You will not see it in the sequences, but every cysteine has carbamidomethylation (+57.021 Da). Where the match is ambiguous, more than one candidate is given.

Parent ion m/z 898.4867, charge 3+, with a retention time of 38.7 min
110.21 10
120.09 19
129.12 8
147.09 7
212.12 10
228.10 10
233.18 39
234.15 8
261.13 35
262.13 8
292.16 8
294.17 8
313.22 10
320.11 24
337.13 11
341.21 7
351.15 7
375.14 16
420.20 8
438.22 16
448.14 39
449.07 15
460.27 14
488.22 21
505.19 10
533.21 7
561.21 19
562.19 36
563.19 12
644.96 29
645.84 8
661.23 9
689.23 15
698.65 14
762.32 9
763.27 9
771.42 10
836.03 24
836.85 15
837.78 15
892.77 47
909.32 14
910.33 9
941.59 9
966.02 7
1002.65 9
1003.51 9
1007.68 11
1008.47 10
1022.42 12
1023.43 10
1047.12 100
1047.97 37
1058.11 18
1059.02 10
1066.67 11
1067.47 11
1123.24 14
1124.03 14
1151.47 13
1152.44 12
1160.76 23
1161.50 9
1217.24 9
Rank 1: IFIGGLPNYLNDDQVKELLLSFGK
Confidence in the match: good
Elemental formula: C126H197N29O36; Calculated monoisotopic mass: 2692.4476 Da; Mass error: -3.5 ppm; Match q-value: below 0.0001; Neutral mass: 2692.438 Da
Matched peaks:
147.09,y(1)
351.15,y(3)
438.22,y(4)
689.23,y(12)²⁺
941.59,y(16)²⁺
1047.12,y(18)²⁺
1160.76,y(21)²⁺
1217.24,y(22)²⁺
261.13,b(2)
488.22,b(5)
129.12,y(1)-H2O
420.20,y(4)-H2O
533.21,y(5)-H2O
1123.24,y(20)-H2O²⁺
233.18,a(2)
698.65,y(18)³⁺ or b(7)
892.77,precursor-H2O³⁺
120.09,F immonium

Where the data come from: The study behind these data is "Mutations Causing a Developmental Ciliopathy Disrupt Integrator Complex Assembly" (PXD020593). The study covers Drosophila melanogaster and Homo sapiens. Protease for the digest: trypsin. Analysis was carried out on Orbitrap Fusion. Fragment masses are of low resolution, good to about 0.5 m/z.